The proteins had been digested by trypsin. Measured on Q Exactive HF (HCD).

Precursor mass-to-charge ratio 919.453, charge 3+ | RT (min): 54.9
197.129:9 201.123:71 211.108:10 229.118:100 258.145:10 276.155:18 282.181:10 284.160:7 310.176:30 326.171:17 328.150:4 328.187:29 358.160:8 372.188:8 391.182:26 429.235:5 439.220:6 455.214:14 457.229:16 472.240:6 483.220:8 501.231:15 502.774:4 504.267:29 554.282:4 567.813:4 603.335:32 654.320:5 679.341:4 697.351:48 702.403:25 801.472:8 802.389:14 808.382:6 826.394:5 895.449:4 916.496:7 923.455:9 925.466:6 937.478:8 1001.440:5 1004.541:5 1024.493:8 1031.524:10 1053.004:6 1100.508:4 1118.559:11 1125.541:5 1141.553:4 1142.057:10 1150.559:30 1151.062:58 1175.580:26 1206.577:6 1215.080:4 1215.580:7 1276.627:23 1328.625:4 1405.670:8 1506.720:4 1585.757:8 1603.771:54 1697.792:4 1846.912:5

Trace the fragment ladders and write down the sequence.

The 3+ precursor at m/z 919.453 corresponds to a neutral mass of 2755.337 Da.

y ladder from the C-terminus, baseline water + proton = 19.018:
y2 276.155: +257.137 = maybe E + K, or R + T; order not shown
y3 391.182: +115.027 = D
y4 504.267: +113.085 = L/I
y5 603.335: +99.068 = V
y6 702.403: +99.068 = V
y7 801.472: +99.069 = V
y8 916.496: +115.024 = D
y9 1031.524: +115.028 = D
y10 1118.559: +87.035 = S
y11 1175.580: +57.021 = G
y12 1276.627: +101.047 = T
y13 1405.670: +129.043 = E
y14 1506.720: +101.050 = T
y15 1603.771: +97.051 = P
Remainder from the last y ion to MH+: 1152.57 = unidentified residues

b fragments, read from the N-terminus, starting with one proton (1.007):
b2 229.118: +228.111 = maybe D + L/I, or E + V, or M + P; order not shown
b3 328.187: +99.069 = V
b4 457.229: +129.042 = E
b5 554.282: +97.053 = P

Between the cleavages of b 554.282 and y 1603.771, by the precursor mass: 599.30 = unidentified residues

Together the steps give {228.111}VEP{599.30}PTETGSDDVVVLD{257.137}, with each open stretch written as its mass. Any L could be I.

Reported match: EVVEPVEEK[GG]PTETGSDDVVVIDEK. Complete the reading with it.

- EV: calculated 228.111, observed 228.111
- VEEK[GG]: calculated 599.291, observed 599.30
- EK: calculated 257.138, observed 257.137
Total: 2755.329 Da calculated, 2755.337 Da from the precursor.

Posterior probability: 99%
Explained peaks:
* 197.13 = int. PV
* 201.12 = a2
* 211.11 = b2-H2O
* 229.12 = b2
* 258.15 = y2-H2O
* 276.16 = y2
* 310.18 = b3-H2O
* 326.17 = int. VEP
* 328.15 = int. PTE
* 328.19 = b3
* 358.16 = int. VEE
* 372.19 = int. EK[GG]
* 391.18 = y3
* 429.24 = a4
* 439.22 = b4-H2O
* 455.21 = int. EPVE
* 457.23 = b4
* 483.22 = int. EEK[GG]-H2O
* 501.23 = int. EEK[GG]
* 504.27 = y4
* 554.28 = b5
* 603.34 = y5
* 697.35 = int. PVEEK[GG]
* 702.40 = y6
* 801.47 = y7
* 802.39 = y15^2+
* 916.50 = y8
* 923.46 = y16^2+
* 1031.52 = y9
* 1118.56 = y10
* 1141.55 = y20-H2O^2+
* 1142.06 = y20-NH3^2+
* 1150.56 = y20^2+
* 1151.06 = y20^2+ 13C
* 1175.58 = y11
* 1206.58 = y21-NH3^2+
* 1215.08 = y21^2+
* 1215.58 = y21^2+ 13C
* 1276.63 = y12
* 1405.67 = y13
* 1506.72 = y14
* 1585.76 = y15-H2O
* 1603.77 = y15